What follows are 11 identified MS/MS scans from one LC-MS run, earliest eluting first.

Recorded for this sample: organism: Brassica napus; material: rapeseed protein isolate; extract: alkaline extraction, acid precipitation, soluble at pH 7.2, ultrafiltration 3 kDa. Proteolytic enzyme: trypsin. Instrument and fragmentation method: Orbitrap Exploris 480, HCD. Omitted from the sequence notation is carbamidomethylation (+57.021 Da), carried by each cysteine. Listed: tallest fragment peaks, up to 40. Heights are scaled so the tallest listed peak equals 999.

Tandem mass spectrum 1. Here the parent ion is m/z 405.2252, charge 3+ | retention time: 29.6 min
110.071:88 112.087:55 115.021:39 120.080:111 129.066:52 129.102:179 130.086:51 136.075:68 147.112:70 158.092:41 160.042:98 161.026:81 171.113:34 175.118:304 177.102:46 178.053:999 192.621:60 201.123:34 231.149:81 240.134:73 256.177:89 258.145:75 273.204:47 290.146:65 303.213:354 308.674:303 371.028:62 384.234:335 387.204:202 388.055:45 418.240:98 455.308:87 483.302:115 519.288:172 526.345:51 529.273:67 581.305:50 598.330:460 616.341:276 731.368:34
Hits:
* RVQVDPTDKR | 0.99
Formula: C50H88N18O17
Explained intensity: 53%
Bonds covered: 8 of 9
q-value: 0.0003
Peak identities:
112.087 Imm-R-NH3
120.080 b2-NH3++
158.092 y1-NH3+
175.118 y1+
192.621 b3++
256.177 b2+
303.213 y2+
308.674 y5++
384.234 b3+
418.240 y3+
455.308 a4+
483.302 b4+
519.288 y4+
581.305 b5-NH3+
598.330 b5+
616.341 y5+
731.368 y6+

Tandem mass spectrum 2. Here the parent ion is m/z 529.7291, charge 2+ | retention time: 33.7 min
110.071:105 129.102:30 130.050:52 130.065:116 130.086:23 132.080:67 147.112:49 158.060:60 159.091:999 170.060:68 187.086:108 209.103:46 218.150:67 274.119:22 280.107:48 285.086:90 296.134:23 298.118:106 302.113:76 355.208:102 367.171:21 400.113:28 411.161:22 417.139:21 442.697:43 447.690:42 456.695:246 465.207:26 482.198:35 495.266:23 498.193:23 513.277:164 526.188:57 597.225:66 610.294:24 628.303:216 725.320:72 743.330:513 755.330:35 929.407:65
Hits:
* (+42.01)-SWDDGTHAK | 0.99
Formula: C45H63N13O17
Explained intensity: 78%
Bonds covered: 7 of 8
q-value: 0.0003
Peak identities:
110.071 Imm-H
129.102 y1-H2O+
130.050 b1+
130.086 y1-NH3+
147.112 y1+
159.091 Imm-W
209.103 int(HA)
218.150 y2+
274.119 int(WD-CO)
296.134 int(GTH)
298.118 b2-H2O+
302.113 int(WD)
355.208 y3+
367.171 int(GTHA)
411.161 int(DGTH)
417.139 int(WDD)
456.695 y8-NH3++
465.207 y8++
495.266 y5-H2O+
513.277 y5+
610.294 y6-H2O+
628.303 y6+
725.320 y7-H2O+
743.330 y7+
929.407 y8+

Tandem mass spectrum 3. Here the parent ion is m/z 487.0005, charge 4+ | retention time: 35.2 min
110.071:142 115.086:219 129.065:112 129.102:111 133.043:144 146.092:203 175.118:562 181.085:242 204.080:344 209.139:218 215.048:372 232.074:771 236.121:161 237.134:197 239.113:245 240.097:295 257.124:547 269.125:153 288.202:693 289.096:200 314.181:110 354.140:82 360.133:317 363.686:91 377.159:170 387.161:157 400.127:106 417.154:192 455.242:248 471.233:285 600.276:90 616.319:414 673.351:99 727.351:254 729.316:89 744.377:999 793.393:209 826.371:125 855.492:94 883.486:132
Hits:
* HVPQHRPGPLPEDFYR | 0.90
Formula: C89H129N27O23
Explained intensity: 17%
Bonds covered: 6 of 15
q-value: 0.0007
Peak identities:
110.071 Imm-H
175.118 y1+
209.139 a2+
237.134 b2+
455.242 b8++
600.276 y4+
673.351 b12++
729.316 y5+
826.371 y6+

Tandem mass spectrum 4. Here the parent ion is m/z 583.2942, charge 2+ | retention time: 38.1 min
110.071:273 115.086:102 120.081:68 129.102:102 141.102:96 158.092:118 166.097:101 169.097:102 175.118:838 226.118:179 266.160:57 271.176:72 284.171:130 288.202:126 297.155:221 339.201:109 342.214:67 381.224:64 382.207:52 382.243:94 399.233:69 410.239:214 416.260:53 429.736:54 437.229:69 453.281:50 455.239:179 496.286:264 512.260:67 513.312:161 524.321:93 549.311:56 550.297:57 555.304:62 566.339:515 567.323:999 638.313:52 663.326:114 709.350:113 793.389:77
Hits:
* AASNLADFQTK | 0.90
Formula: C50H80N14O18
Explained intensity: 8%
Bonds covered: 3 of 10
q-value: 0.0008
Peak identities:
115.086 a2+
120.081 Imm-F
129.102 y1-H2O+
512.260 y9++
638.313 y5+
709.350 y6+

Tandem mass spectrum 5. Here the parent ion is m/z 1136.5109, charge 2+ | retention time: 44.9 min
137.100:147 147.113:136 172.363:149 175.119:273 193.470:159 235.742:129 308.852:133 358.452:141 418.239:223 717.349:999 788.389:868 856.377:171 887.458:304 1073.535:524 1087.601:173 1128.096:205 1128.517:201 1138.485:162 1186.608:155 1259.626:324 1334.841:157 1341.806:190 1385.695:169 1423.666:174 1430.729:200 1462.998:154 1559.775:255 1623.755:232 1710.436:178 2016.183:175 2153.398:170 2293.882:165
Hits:
* ATTCSQSNYWWVAPSDKDR | 0.90
Formula: C98H142N28O33S
Explained intensity: 48%
Bonds covered: 8 of 18
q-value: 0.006
Peak identities:
175.119 y1+
418.239 y3+
717.349 y6+
788.389 y7+
887.458 y8+
1073.535 y9+
1259.626 y10+
1623.755 y13+

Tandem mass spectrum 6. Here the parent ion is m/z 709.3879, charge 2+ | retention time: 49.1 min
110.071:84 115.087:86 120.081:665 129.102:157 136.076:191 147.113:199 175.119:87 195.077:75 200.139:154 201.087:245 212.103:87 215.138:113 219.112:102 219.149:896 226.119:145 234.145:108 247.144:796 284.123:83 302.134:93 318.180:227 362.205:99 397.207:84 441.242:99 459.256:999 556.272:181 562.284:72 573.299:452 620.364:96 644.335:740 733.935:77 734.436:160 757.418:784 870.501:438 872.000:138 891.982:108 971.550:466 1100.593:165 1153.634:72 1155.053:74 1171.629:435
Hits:
* VFAETLLANPGASK | 0.99
Formula: C64H104N16O20
Explained intensity: 85%
Bonds covered: 11 of 13
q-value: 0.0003
Peak identities:
120.081 Imm-F
129.102 y1-H2O+
147.113 y1+
201.087 int(AE)
212.103 int(NP)
215.138 int(TL)
219.112 int(FA)
219.149 a2+
226.119 int(PGA)
234.145 y2+
247.144 b2+
284.123 int(AET-H2O)
302.134 int(AET)
318.180 b3+
362.205 y4+
441.242 y5-H2O+
459.256 y5+
556.272 y6-NH3+
573.299 y6+
644.335 y7+
757.418 y8+
870.501 y9+
971.550 y10+
1100.593 y11+
1171.629 y12+

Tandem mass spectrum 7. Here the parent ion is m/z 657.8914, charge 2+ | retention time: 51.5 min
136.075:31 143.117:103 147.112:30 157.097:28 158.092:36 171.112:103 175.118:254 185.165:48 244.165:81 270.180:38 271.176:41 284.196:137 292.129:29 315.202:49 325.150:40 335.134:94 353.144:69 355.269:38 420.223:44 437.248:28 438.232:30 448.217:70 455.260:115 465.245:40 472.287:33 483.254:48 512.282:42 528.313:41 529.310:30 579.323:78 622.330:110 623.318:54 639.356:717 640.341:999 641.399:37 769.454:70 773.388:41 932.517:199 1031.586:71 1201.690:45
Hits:
* IGLVYQINVAPK | 0.99
Formula: C62H103N15O16
Explained intensity: 27%
Bonds covered: 10 of 11
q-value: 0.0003
Peak identities:
136.075 Imm-Y
143.117 a2+
147.112 y1+
171.112 b2+
244.165 y2+
270.180 int(GLV)
284.196 b3+
315.202 y3+
455.260 int(QINV)
528.313 y5+
641.399 y6+
769.454 y7+
932.517 y8+
1031.586 y9+
1201.690 y11+

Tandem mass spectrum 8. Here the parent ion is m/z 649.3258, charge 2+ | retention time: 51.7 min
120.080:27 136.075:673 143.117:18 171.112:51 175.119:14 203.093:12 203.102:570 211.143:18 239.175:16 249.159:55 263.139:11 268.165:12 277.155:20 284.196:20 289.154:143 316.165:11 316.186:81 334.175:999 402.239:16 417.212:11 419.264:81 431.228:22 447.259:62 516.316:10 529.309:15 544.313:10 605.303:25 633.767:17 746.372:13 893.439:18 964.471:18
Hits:
* FSVAFWHTFR | 0.90
Formula: C65H84N16O13
Explained intensity: 36%
Bonds covered: 4 of 9
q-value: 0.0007
Peak identities:
120.080 Imm-F
175.119 y1+
316.165 b3-H2O+
334.175 b3+
746.372 y5+
893.439 y6+
964.471 y7+

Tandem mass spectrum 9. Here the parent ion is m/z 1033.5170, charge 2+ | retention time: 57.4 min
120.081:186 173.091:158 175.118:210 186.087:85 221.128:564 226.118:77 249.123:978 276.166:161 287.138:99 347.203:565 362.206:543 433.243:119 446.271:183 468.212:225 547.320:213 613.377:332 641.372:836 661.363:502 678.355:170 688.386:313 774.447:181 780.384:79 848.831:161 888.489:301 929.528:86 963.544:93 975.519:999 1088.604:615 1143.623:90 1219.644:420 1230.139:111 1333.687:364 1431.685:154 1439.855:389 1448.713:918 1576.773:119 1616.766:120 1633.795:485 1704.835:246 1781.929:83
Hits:
* TFLAGQDNMLSNINTVATR | 0.99
Formula: C87H144N26O30S
Explained intensity: 76%
Bonds covered: 17 of 18
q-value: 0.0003
Peak identities:
120.081 Imm-F
173.091 int(AT)
175.118 y1+
186.087 int(GQ)
221.128 a2+
249.123 b2+
276.166 y2+
347.203 y3+
362.206 b3+
433.243 b4+
446.271 y4+
547.320 y5+
661.363 y6+
774.447 y7+
780.384 y14-NH3++
888.489 y8+
975.519 y9+
1088.604 y10+
1219.644 y11+
1333.687 y12+
1431.685 y13-NH3+
1448.713 y13+
1576.773 y14+
1616.766 y15-NH3+
1633.795 y15+
1704.835 y16+

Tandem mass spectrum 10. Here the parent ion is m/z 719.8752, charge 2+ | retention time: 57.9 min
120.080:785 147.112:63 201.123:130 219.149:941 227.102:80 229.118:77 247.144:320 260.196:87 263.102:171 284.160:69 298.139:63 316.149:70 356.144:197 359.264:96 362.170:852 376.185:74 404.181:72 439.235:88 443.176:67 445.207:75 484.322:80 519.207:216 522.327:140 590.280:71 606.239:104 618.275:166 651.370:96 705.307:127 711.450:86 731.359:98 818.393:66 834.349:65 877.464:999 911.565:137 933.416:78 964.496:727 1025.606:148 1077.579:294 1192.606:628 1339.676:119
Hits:
* VFDLSPEEYVLK | 0.99
Formula: C68H103N13O21
Explained intensity: 85%
Bonds covered: 10 of 11
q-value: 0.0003
Peak identities:
120.080 Imm-F
147.112 y1+
219.149 a2+
227.102 int(PE)
229.118 int(DL)
247.144 b2+
260.196 y2+
263.102 int(FD)
298.139 int(DLS-H2O)
316.149 int(DLS)
356.144 int(PEE)
359.264 y3+
362.170 b3+
376.185 int(FDL)
439.235 y7++
443.176 int(SPEE)
519.207 int(PEEY)
522.327 y4+
618.275 int(PEEYV)
651.370 y5+
731.359 int(PEEYVL)
877.464 y7+
964.496 y8+
1077.579 y9+
1192.606 y10+
1339.676 y11+
Further peaks fit a co-eluting peptide: ISTLNSLNLPVLR [z=2] - b2+ 201.123, y4+ 484.322, y6+ 711.450, y8+ 911.565, y9+ 1025.606

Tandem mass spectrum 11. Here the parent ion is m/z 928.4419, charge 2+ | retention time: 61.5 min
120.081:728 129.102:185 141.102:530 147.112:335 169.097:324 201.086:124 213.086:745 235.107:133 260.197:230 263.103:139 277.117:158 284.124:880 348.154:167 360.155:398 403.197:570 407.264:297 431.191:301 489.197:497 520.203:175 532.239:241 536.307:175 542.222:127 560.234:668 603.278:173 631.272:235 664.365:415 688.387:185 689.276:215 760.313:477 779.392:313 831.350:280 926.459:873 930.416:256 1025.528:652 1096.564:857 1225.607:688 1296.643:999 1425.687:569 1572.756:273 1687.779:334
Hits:
* APDFEAEAVFDQEFIK | 0.99
Formula: C86H122N18O28
Explained intensity: 99%
Bonds covered: 14 of 15
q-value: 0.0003
Peak identities:
120.081 Imm-F
129.102 y1-H2O+
141.102 a2+
147.112 y1+
169.097 b2+
201.086 int(EA)
213.086 int(PD)
235.107 int(DF-CO)
260.197 y2+
263.103 int(DF)
277.117 int(FE)
284.124 b3+
348.154 int(FEA)
360.155 int(PDF)
403.197 a4+
407.264 y3+
431.191 b4+
489.197 int(PDFE)
520.203 int(FDQE)
532.239 a5+
536.307 y4+
542.222 b5-H2O+
560.234 b5+
603.278 a6+
631.272 b6+
664.365 y5+
689.276 int(PDFEAE)
760.313 b7+
779.392 y6+
831.350 b8+
926.459 y7+
930.416 b9+
1025.528 y8+
1096.564 y9+
1225.607 y10+
1296.643 y11+
1425.687 y12+
1572.756 y13+
1687.779 y14+